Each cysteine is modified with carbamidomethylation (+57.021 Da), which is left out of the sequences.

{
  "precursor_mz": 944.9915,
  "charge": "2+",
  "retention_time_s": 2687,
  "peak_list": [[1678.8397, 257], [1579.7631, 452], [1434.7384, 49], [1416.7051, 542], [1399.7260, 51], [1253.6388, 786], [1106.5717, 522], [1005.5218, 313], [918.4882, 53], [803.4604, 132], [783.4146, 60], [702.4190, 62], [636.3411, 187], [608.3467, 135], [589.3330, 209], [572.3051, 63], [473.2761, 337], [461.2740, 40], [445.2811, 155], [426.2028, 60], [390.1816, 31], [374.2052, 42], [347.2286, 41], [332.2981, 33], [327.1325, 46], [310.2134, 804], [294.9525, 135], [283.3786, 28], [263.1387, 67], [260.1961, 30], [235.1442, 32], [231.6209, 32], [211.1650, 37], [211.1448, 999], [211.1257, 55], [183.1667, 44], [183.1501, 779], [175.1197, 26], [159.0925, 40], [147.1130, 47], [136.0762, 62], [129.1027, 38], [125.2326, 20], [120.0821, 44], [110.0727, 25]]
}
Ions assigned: [(147.1130, "y1"), (260.1961, "y2"), (347.2286, "y3"), (461.2740, "y4"), (589.3330, "y5"), (702.4190, "y6"), (803.4604, "y7"), (918.4882, "y8"), (1005.5218, "y9"), (1106.5717, "y10"), (1253.6388, "y11"), (1416.7051, "y12"), (1579.7631, "y13"), (1678.8397, "y14"), (211.1448, "b2"), (310.2134, "b3"), (473.2761, "b4"), (636.3411, "b5"), (783.4146, "b6"), (129.1027, "y1-H2O"), (572.3051, "y5-NH3"), (183.1501, "a2"), (445.2811, "a4"), (608.3467, "a5"), (235.1442, "internal VY-CO"), (263.1387, "internal VY"), (327.1325, "internal YY"), (426.2028, "internal VYY"), (120.0821, "immonium F"), (136.0762, "immonium Y")]
Assignment: PIVYYFTSDTIQNSIK 99%
Chemical formula: C88H133N19O27; Calculated monoisotopic mass: 1887.9618 Da; Explained intensity: 92%; From protein: Lysophosphatidic acid receptor 6 (LPAR6, P43657); Position in protein: 288-303; Residues the ladder does not order: P1-I2

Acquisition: Organism of origin: Homo sapiens. Frag. method: HCD.